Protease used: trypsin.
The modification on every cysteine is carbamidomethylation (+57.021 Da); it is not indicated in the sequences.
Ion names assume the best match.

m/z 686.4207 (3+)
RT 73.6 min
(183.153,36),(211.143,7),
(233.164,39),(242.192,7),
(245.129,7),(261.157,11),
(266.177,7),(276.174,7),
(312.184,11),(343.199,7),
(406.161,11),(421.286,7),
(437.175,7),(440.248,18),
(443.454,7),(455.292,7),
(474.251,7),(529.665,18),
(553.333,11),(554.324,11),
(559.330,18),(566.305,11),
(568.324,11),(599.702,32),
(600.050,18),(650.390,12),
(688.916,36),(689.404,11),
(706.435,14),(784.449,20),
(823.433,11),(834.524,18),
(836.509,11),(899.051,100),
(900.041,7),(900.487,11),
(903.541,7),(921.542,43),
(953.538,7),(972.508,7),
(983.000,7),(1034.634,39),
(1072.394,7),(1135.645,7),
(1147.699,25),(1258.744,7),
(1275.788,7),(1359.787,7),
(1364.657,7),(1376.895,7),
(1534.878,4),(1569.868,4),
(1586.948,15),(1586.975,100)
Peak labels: 706.435 y6, 834.524 y7 +K, 921.542 y8 +S, 1034.634 y9 +L, 1147.699 y10 +L, 1275.788 y11 +Q, 688.916 y12++ +T, 1586.975 y14 +PL, 899.051 y16++ +PL, 599.702 y16+++, 261.157 b2 +FL, 689.404 y6-NH3, 903.541 y8-H2O, 1258.744 y11-NH3, 1359.787 y12-NH3, 233.164 a2, 211.143 int(LP), 343.199 int(LTQ), 440.248 int(PLTQ), 553.333 int(PLTQL), 650.390 int(PLPLTQ)
Likeliest peptide: FLPLPLTQLLSKFGLLTR
P(correct): 99%
Lower-ranked matches: -
PTMs: none
Monoisotopic mass: 2056.2449 Da
Error: -2.2 ppm
Cleavages seen: 9 of 17
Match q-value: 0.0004
Neutral mass: 2056.240 Da
Residues the ladder does not order: F1-L2, P3-L4, P5-L6, F13-R18